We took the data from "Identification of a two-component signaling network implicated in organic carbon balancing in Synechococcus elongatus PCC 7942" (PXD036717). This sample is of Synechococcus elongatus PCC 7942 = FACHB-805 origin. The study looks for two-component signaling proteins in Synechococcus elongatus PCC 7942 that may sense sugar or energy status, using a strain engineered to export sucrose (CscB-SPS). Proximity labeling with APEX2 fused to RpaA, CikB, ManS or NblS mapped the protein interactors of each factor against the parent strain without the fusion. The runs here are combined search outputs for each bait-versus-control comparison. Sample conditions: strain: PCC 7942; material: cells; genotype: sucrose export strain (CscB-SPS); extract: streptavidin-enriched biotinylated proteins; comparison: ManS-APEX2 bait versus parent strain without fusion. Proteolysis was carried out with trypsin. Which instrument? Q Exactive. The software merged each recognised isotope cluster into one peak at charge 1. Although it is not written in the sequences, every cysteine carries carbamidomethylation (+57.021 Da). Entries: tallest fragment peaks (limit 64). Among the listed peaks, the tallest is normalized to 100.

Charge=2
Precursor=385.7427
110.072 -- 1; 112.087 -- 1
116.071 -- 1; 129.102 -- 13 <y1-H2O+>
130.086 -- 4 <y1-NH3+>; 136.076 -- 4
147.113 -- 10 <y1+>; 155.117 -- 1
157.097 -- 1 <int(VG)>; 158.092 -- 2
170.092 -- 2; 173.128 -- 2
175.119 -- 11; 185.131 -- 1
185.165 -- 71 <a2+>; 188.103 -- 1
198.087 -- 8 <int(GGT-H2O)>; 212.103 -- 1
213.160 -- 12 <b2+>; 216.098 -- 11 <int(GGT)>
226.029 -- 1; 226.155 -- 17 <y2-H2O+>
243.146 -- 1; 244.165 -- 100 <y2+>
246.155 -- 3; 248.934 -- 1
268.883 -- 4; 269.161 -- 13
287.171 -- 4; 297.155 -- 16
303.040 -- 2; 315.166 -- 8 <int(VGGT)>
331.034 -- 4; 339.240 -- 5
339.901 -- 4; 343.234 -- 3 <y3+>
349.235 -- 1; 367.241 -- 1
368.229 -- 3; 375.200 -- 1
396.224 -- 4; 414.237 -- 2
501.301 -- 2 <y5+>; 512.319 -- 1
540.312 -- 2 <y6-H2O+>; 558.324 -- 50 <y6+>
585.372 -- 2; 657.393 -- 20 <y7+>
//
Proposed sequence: IVGGTVPK (confident)
Modifications: none | Calculated monoisotopic mass: 769.4698 Da | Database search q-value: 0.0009 | From protein: Elongation factor G (fusA, Q31PV4) | Residues: 528-535